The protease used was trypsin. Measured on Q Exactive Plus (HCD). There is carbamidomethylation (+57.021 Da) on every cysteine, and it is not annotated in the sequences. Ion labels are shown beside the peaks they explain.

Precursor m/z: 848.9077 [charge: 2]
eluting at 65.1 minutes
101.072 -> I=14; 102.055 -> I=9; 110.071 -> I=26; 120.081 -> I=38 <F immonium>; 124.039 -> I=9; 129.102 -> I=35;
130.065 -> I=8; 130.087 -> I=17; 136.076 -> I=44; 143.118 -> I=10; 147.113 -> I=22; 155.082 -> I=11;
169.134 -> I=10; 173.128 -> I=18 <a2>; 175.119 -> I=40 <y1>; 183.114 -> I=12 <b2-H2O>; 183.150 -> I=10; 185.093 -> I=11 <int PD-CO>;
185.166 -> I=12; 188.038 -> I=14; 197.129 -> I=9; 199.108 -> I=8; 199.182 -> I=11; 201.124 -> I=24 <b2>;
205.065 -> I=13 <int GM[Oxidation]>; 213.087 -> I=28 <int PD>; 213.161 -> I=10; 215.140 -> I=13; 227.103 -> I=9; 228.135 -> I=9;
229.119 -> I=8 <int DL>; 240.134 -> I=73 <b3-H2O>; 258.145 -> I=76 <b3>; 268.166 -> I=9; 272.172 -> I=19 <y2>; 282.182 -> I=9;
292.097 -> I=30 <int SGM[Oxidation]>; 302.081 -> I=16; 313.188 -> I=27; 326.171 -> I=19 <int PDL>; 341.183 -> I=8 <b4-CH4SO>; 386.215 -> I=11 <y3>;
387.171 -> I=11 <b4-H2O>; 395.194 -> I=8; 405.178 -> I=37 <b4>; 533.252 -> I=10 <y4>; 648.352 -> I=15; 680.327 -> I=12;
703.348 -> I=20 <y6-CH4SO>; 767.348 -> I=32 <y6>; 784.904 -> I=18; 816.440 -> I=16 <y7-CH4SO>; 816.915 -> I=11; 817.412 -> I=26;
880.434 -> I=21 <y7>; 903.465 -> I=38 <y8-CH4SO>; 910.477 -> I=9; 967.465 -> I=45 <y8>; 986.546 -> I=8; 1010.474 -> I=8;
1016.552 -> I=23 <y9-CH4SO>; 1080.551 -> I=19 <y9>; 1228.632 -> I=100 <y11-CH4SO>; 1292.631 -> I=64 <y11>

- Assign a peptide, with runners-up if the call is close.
  LSGM[Oxidation]PDLSLSFM[Oxidation]NPR (confidence 99%)